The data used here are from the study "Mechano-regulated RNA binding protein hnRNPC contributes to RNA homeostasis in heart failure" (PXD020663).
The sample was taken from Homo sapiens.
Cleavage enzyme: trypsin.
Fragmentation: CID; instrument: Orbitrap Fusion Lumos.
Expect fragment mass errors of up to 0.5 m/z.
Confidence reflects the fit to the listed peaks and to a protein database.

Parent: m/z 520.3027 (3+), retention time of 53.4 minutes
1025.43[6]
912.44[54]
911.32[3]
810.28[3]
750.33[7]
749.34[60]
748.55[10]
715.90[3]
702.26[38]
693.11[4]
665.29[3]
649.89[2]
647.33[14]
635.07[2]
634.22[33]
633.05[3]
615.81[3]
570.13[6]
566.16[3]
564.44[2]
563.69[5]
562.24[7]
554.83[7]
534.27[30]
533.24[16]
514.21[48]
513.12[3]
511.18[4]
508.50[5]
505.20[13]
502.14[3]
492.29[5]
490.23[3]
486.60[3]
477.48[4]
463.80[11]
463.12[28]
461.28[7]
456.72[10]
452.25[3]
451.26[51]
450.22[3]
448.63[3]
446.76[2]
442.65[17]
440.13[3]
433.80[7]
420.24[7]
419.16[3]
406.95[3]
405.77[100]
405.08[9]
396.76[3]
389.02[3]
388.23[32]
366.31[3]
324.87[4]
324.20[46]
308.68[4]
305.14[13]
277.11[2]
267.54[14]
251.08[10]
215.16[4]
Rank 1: (tmtpro)-EVTMELTK(tmtpro), 80%
Precursor neutral mass: 1557.886 Da
Fragment matches: y1 = 451.26; y1 isotope = 452.25; y5²⁺ = 463.12; b2 = 533.24; y2-H2O = 534.27; b3 = 634.22; b3 isotope = 635.07; y3-H2O = 647.33; y3 = 665.29